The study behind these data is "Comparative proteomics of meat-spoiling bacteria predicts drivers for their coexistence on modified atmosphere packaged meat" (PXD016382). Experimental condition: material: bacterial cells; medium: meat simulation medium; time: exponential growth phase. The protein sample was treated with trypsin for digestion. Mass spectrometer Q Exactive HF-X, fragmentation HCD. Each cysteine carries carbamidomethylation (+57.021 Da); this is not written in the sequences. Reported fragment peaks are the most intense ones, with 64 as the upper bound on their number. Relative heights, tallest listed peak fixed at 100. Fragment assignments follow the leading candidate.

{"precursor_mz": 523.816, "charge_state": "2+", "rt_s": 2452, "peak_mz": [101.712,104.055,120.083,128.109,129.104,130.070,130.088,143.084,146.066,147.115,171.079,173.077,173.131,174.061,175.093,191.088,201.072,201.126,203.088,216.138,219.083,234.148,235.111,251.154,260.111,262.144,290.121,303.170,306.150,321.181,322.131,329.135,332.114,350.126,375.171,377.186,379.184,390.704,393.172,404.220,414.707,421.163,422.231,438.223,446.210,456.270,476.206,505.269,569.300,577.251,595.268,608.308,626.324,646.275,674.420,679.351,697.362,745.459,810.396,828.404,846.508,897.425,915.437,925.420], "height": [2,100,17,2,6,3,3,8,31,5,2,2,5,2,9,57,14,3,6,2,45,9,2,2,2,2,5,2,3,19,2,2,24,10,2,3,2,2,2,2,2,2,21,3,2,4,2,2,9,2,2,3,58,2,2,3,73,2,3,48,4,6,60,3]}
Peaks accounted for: y1 at 147.12, y6 at 674.42, y7 at 745.46, y8 at 846.51, b2 at 201.13, y1-H2O at 129.10, y1-NH3 at 130.09, a2 at 173.13
Proposed peptides: {"VTTAEALITK": "tentative"}
Neutral mass: 1045.617 Da